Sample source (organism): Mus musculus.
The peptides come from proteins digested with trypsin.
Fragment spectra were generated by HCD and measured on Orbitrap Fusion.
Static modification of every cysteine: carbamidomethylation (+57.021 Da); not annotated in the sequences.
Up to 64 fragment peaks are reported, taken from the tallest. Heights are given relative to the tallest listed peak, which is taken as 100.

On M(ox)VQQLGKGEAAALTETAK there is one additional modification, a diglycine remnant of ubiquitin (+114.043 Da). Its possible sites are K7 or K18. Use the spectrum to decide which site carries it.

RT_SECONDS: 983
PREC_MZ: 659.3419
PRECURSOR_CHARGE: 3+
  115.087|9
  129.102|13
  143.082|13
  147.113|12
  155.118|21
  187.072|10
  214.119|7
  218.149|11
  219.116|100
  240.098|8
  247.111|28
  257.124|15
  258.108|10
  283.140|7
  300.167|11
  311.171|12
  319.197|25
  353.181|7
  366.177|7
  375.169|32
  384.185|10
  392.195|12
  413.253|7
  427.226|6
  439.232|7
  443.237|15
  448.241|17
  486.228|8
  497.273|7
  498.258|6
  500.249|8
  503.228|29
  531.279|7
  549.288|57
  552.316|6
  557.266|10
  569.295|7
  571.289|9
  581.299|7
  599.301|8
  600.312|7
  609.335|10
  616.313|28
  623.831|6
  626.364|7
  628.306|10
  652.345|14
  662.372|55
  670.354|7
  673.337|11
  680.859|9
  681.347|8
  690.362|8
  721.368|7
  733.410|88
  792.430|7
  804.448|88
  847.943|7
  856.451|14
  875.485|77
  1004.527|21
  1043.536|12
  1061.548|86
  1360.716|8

The modification resides on K7; written in full, M(ox)VQQLGK(gg)GEAAALTETAK. Looking at y7 at 733.410, y8 at 804.448 and y11 at 1061.548, the match is with K7, not with K18.

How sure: 99%
What each peak is: internal-AA-CO at 115.087 | y1-H2O at 129.102 | internal-AA at 143.082 | y1 at 147.113 | internal-GE at 187.072 | internal-AAA at 214.119 | y2 at 218.149 | a2 at 219.116 | internal-GEA-H2O at 240.098 | b2 at 247.111 | internal-QQ at 257.124 | internal-GEA at 258.108 | internal-GK(gg) at 300.167 | b3-CH4SO at 311.171 | y3 at 319.197 | b3 at 375.169 | internal-LGK(gg) at 413.253 | b4-CH4SO at 439.232 | y4 at 448.241 | internal-GK(gg)GE at 486.228 | internal-K(gg)GEA at 500.249 | b4 at 503.228 | y11++ at 531.279 | y5 at 549.288 | b5-CH4SO at 552.316 | b6-CH4SO at 609.335 | b5 at 616.313 | y12++ at 652.345 | y6 at 662.372 | b6 at 673.337 | y13++ at 680.859 | y7 at 733.410 | y15-H2O++ at 792.430 | y8 at 804.448 | y16-H2O++ at 856.451 | y9 at 875.485 | y10 at 1004.527 | y11-H2O at 1043.536 | y11 at 1061.548 | y13 at 1360.716